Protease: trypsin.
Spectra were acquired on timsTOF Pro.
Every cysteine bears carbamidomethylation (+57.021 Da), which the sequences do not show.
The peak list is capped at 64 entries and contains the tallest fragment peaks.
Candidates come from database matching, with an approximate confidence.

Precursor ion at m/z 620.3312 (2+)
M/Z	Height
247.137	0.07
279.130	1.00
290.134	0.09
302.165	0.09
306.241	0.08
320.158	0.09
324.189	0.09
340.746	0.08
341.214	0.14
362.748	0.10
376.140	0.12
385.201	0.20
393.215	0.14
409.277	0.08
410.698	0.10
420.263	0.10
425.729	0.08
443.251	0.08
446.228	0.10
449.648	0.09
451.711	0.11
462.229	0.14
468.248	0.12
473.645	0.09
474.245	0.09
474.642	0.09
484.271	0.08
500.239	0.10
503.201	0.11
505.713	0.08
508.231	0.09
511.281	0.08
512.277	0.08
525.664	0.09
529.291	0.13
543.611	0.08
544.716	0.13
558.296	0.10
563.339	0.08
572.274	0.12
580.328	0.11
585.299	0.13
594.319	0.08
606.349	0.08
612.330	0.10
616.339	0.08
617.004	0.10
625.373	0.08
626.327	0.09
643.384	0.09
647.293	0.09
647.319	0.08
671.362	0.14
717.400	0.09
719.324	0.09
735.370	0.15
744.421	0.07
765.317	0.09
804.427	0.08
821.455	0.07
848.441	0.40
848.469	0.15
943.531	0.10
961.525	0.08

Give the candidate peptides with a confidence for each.
1. AFTSTLNLLPY (prob. 98%)

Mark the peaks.
279.13 = y2 | 320.16 = b3 | 508.23 = b5 | 735.37 = b7 | 848.44 = b8 | 961.53 = b9 | 290.13 = internal TST | 302.17 = internal STL | 341.21 = internal LNL

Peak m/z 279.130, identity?
At m/z 279.130 the ion is y2, which denotes the last 2 residues (PY), charge 1+.